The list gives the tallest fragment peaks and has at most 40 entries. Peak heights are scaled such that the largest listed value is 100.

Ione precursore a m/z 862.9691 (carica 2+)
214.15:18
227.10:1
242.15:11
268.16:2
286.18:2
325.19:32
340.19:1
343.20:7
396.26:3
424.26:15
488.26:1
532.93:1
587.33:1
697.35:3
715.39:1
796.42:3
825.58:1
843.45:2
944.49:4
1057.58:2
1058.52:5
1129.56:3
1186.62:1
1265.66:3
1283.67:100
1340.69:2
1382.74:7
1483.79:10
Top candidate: not identified
Observed mass: 1723.924 Da

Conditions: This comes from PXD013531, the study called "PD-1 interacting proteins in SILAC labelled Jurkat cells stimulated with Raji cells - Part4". Sample: Homo sapiens. Sample conditions: strain: Jurkat T cells with heavy-labelled Raji B cells; material: PD-1-OST affinity-purified complexes from cell lysate; extract: Strep-Tactin affinity purification. The proteins underwent trypsin digestion. Instrument used: Orbitrap Fusion Lumos. Processing: isotope clusters collapsed and converted to charge 1; other peaks left as measured.